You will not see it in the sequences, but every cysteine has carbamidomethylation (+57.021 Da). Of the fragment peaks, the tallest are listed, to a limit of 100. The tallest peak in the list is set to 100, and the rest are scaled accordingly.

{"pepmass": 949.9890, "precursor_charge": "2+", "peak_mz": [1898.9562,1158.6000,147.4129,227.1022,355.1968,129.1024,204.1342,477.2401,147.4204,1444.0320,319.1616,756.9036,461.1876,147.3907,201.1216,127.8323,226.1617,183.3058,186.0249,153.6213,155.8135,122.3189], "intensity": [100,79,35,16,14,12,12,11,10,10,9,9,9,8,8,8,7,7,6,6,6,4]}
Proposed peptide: ISADPEKPSAAIIESADGK
Match probability: 90%
Modifications: none
Elemental formula: C81H135N21O31
Theoretical neutral mass: 1897.9633 Da
Bonds covered: 5 of 18
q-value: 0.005
Source protein: Flocculation protein FLO11 (LOC113504399, A0A7E5WQ43)
Residues: 654-672
Assigned peaks: [(204.1342, "y(2)"), (319.1616, "y(3)"), (1158.6000, "y(12)"), (756.9036, "y(15)^2"), (201.1216, "b(2)"), (129.1024, "y(1)-18"), (355.1968, "internal PEK")]

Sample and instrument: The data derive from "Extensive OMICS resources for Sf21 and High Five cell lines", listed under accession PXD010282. Species listed for the study: Spodoptera frugiperda and Trichoplusia ni. Conditions of this sample: strain: High Five; material: cells; extract: tryptic peptides, high pH reversed-phase prefractionated; method: MaxQuant Andromeda peak list, HCD FTMS. The peptides come from proteins digested with trypsin. Fragments with a clear isotope pattern were recalculated as singly charged ions.